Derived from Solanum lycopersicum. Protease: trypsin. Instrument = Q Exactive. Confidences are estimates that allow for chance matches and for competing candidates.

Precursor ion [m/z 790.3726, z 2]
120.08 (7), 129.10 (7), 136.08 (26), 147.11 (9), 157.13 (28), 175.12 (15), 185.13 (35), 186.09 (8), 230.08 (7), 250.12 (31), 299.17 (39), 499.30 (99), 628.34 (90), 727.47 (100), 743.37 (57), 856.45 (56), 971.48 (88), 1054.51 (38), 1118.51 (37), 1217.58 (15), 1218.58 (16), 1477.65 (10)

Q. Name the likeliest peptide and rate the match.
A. LANYM(+15.99)DLDEPNLR (prob. 99%)

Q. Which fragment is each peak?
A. 136.08 [immonium Y], 157.13 [a2], 175.12 [y1], 185.13 [b2], 186.09 [int(AN)], 299.17 [b3], 499.30 [y4], 628.34 [y5], 743.37 [y6], 856.45 [y7], 971.48 [y8], 1054.51 [y9-64], 1118.51 [y9], 1217.58 [y10-64], 1218.58 [y10-64 13C]

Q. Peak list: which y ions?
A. y1, y4, y5, y6, y7, y8 and y9.

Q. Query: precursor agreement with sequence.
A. Theory gives m/z 790.3747; the error is then -2.6 ppm.

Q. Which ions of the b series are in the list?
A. b2 and b3.

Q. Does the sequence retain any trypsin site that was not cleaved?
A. Missed sites: 0.